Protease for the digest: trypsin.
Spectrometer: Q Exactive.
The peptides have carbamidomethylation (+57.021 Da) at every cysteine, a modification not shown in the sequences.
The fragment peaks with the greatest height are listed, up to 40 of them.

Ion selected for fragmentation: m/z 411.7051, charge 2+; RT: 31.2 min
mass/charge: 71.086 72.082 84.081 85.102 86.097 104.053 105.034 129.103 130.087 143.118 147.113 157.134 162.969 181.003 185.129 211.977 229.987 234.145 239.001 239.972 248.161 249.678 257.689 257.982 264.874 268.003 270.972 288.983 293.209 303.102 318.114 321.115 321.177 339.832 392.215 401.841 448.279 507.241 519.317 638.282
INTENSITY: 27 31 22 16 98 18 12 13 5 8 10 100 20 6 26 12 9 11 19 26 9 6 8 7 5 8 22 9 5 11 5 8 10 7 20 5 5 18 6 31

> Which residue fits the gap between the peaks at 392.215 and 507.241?
They sit 115.026 apart, and that matches aspartate (D) (residue mass 115.027).

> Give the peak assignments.
- y1 +K, 147.113
- y2 +S, 234.145
- y3 +S, 321.177
- y4 +A, 392.215
- y5 +D, 507.241
- y6 +M, 638.282
- b2 +AL, 185.129
- y1-H2O, 129.103
- y1-NH3, 130.087
- a2, 157.134
- int(MDA), 318.114
- K-NH3 immonium, 84.081
- L/I immonium, 86.097
- M immonium, 104.053

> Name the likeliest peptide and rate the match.
1. ALMDASSK [99%]

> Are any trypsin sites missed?
Zero missed sites.